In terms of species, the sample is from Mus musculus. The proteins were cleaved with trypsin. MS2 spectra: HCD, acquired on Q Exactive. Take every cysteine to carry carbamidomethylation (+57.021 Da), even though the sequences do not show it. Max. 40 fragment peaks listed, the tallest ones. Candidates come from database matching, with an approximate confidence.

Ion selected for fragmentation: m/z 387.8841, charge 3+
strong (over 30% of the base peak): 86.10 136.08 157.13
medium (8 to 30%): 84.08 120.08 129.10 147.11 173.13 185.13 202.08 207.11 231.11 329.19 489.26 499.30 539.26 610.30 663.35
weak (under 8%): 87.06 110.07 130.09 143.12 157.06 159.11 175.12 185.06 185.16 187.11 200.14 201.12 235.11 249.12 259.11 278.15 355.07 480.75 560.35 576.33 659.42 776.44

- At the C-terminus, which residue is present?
  It is lysine (K).

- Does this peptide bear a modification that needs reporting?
  No modifications to list.

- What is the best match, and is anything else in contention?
  ALSNLSSRWK
Estimated confidence: high

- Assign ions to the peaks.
  y(1) at 147.11, y(4) at 576.33, y(5) at 663.35, y(6) at 776.44, y(8)++ at 489.26, b(2) at 185.13, y(1)-H2O at 129.10, y(1)-NH3 at 130.09, y(8)-NH3++ at 480.75, a(2) at 157.13, int. LS-CO at 173.13, int. LS at 201.12, int. SN at 202.08, imm. K-NH3 at 84.08, imm. L/I at 86.10, imm. N at 87.06

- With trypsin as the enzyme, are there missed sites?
  The enzyme failed to cut after R8, giving a count of 1.

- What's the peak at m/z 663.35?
  m/z 663.35: y(5), the last 5 residues (SSRWK), charge 1+.

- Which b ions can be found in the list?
  b2.